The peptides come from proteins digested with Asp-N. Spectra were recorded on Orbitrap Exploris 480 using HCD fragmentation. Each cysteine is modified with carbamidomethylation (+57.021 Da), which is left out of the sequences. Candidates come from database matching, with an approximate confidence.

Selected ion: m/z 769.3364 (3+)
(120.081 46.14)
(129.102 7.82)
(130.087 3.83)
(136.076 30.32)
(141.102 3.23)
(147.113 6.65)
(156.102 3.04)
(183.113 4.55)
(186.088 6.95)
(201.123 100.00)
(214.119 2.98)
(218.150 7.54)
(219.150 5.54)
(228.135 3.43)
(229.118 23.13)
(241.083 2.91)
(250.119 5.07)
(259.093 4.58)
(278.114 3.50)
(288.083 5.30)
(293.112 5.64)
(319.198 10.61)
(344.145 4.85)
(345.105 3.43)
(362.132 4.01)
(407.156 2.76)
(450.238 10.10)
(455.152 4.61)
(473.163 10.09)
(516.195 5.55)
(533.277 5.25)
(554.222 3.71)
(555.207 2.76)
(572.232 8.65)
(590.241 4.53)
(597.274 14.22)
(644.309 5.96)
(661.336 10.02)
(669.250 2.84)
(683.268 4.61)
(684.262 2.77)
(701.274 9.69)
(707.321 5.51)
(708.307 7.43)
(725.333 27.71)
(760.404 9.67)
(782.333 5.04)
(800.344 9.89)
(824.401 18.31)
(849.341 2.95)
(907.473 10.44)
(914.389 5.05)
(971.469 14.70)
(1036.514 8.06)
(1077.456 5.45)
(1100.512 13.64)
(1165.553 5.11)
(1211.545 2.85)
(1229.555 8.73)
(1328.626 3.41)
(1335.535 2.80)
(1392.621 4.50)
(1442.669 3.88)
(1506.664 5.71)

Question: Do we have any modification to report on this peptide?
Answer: Affirmative: oxidation on M16.

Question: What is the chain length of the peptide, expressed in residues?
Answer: Peptide length = 20 residues.

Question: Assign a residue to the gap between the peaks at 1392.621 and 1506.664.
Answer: Observed difference: 114.043. Matching residue: asparagine (N). Residue mass: 114.043.

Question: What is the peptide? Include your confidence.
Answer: {"DIDGDGQVNYEEFVQM[Oxidation]MTAK": "95%"}

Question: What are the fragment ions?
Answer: {"y1": 147.113, "y2": 218.150, "y3": 319.198, "y4": 450.238, "y5": 597.274, "y6": 725.333, "y7": 824.401, "y8": 971.469, "y9": 1100.512, "y10": 1229.555, "y11": 1392.621, "y12": 1506.664, "b2": 229.118, "b3": 344.145, "b5": 516.195, "b7": 701.274, "b8": 800.344, "b9": 914.389, "b10": 1077.456, "b12": 1335.535, "y1-H2O": 129.102, "y1-NH3": 130.087, "y5-CH4SO": 533.277, "y6-CH4SO": 661.336, "y6-H2O": 707.321, "y6-NH3": 708.307, "y7-CH4SO": 760.404, "y8-CH4SO": 907.473, "y9-CH4SO": 1036.514, "y10-CH4SO": 1165.553, "y10-H2O": 1211.545, "y11-CH4SO": 1328.626, "y12-CH4SO": 1442.669, "b6-H2O": 555.207, "b7-H2O": 683.268, "b8-H2O": 782.333, "a2": 201.123, "internal GQ": 186.088, "internal VN": 214.119, "internal QV": 228.135, "internal EE-H2O": 241.083, "internal NY-CO": 250.119, "internal EE": 259.093, "internal NY": 278.114, "internal DGD": 288.083, "internal YE": 293.112, "internal DGDG": 345.105, "internal NYE": 407.156, "imm F": 120.081, "imm Y": 136.076}

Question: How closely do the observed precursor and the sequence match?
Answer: The error is -0.2 ppm relative to the theoretical m/z of 769.3366.